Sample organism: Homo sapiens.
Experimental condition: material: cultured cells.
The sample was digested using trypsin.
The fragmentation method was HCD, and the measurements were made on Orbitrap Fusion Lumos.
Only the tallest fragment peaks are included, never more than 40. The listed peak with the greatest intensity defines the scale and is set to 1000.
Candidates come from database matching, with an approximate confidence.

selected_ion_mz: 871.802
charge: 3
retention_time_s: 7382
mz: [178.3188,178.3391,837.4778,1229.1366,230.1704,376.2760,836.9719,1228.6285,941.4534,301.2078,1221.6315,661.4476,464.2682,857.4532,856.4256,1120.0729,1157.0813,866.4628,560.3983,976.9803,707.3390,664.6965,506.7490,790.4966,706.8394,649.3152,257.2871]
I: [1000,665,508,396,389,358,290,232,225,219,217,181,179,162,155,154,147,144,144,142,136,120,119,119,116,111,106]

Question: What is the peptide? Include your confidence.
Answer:
#1 [+229.1629]-AYTNFDAERDALNIETAIK[+229.1629], almost certain

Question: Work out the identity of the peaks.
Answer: 376.2760 [y1], 560.3983 [y3], 661.4476 [y4], 790.4966 [y5], 836.9719 [y13++], 1157.0813 [y18++], 301.2078 [b1], 464.2682 [b2], 941.4534 [b6], 649.3152 [b9++], 706.8394 [b10++], 976.9803 [b15++], 230.1704 [whole tag], 707.3390 [b10++ M+1], 837.4778 [y13++ M+1]

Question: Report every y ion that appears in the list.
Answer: y1, y3, y4, y5, y13 and y18.

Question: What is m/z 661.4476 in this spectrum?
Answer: The peak at m/z 661.4476 is assigned to y4, which represents the last 4 residues (TAIK), charge 1+.

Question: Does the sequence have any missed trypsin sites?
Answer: 1, on the C-terminal side of R9.